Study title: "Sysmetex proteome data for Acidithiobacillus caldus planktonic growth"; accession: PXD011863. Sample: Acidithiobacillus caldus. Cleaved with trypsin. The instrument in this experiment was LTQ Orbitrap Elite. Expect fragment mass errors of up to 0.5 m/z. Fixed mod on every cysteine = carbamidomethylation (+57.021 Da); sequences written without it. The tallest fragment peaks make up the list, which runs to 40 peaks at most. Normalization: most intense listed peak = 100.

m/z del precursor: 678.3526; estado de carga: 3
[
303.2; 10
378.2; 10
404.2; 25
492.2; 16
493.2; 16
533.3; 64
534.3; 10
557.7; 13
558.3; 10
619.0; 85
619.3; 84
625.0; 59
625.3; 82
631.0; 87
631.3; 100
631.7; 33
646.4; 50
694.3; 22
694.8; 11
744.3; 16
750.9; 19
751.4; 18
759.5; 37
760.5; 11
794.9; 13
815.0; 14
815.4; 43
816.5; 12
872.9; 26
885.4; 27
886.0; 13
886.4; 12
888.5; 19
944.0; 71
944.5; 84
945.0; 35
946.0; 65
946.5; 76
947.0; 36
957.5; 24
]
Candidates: {"AAPAFDELAASTEILETGVK": "confident, 99%"}
Modified residues: none
Theoretical neutral mass: 2032.0365 Da
Precursor error: -0.2 ppm
Explained intensity: 35%
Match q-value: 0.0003
Protein: ATP synthase subunit beta (atpD, A0A1E7YWP9)
Peak identities: 303.2 (y3) | 404.2 (y4) | 533.3 (y5) | 534.3 (y5 13C) | 646.4 (y6) | 694.3 (b14++) | 750.9 (b15++) | 759.5 (y7) | 760.5 (y7 13C) | 815.4 (b8 or b16++) | 885.4 (b18-H2O++) | 888.5 (y8) | 944.5 (b19++) | 946.0 (y18++) | 957.5 (b10)